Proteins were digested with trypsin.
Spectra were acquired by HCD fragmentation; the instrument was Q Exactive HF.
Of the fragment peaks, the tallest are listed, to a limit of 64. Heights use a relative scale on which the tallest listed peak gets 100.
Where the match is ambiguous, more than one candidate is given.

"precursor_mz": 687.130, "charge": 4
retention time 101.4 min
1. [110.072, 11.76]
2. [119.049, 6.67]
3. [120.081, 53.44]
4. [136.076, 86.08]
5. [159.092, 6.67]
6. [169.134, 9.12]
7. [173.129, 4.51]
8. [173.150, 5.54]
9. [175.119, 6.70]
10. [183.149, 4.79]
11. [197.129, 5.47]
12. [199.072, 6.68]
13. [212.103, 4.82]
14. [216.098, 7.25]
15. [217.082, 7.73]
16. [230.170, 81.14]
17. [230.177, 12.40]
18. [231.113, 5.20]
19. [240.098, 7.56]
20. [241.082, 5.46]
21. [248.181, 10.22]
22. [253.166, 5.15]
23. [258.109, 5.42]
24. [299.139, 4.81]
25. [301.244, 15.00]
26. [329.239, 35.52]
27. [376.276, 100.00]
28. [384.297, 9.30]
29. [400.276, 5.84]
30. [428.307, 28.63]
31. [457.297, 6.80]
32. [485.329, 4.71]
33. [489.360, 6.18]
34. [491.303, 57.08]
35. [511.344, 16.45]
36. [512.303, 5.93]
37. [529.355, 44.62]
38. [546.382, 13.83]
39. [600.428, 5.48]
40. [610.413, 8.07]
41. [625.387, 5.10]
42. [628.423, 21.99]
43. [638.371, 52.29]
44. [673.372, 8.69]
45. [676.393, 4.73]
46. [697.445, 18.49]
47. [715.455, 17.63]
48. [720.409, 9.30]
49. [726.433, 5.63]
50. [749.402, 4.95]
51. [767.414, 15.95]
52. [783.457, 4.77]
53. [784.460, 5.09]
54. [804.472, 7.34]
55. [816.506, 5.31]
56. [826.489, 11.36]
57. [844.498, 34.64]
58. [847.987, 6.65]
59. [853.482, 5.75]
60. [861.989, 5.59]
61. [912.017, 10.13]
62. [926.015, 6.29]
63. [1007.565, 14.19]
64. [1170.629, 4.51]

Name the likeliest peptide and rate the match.
* (tmt)-VVTVSEYYLRPVSQQEFDK(tmt) [very strong]

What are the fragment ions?
120.081 imm F
136.076 imm Y
169.134 int(PV-CO)
197.129 int(PV)
199.072 int(SE-H2O)
216.098 int(SQ)
217.082 int(SE)
230.170 tag ion
240.098 int(QE-H2O)
258.109 int(QE)
301.244 a1+
329.239 b1+
376.276 y1+
428.307 b2+
491.303 y2+
511.344 b3-H2O+
529.355 b3+
600.428 a4+
610.413 b4-H2O+
628.423 b4+
638.371 y3+
697.445 b5-H2O+
715.455 b5+
720.409 b10++
749.402 y4-H2O+
767.414 y4+
816.506 a6+
826.489 b6-H2O+
844.498 b6+
861.989 b13++
926.015 b14++
1007.565 b7+
1170.629 b8+

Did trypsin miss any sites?
No missed sites.

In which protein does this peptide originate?
G-patch domain and KOW motifs-containing protein (GPKOW, Q92917), residues 281 to 299.

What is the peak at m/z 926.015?
m/z 926.015, ion b14++, the first 14 residues (VVTVSEYYLRPVSQ), charge 2+.

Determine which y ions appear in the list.
y1, y2, y3 and y4.